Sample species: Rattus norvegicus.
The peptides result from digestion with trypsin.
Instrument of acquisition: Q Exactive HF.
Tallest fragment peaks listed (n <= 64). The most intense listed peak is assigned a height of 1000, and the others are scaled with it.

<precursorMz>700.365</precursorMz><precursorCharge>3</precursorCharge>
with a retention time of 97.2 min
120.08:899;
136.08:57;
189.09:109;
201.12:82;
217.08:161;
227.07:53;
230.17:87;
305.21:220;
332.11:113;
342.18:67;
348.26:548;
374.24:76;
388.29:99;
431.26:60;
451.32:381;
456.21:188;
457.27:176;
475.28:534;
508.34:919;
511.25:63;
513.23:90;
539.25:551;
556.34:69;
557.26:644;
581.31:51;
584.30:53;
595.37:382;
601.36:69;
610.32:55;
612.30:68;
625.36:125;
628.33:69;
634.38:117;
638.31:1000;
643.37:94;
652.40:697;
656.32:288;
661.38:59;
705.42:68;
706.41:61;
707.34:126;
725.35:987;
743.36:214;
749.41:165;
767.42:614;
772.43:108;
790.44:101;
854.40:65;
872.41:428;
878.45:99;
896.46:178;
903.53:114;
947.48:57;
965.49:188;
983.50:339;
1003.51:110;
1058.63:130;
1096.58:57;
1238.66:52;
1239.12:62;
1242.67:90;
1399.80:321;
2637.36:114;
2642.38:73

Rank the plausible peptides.
[TMTpro]-C[Trioxidation]TVSFLLSEDGSGK[TMTpro] (prob. 0.90)

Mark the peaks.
{"b3-H2O": 638.31, "b4-H2O": 725.35, "y2": 508.34, "F immonium": 120.08, "y4": 652.40, "b2": 557.26, "y5": 767.42, "b2-H2O": 539.25, "b5-H2O": 872.41, "y3": 595.37, "y1": 451.32, "y7": 983.50, "b3": 656.32, "tag ion": 305.21, "b4": 743.36, "y7-H2O": 965.49, "b1": 456.21, "y6": 896.46, "y5-H2O": 749.41, "int(SE)": 217.08, "y4-H2O": 634.38, "int(SED)": 332.11, "b6": 1003.51, "int(SE-CO)": 189.09, "y6-H2O": 878.45, "int(TV)": 201.12, "a3": 628.33, "y8": 1096.58}

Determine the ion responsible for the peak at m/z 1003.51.
It is b6 at m/z 1003.51: the first 6 residues (CTVSFL), charge 1+.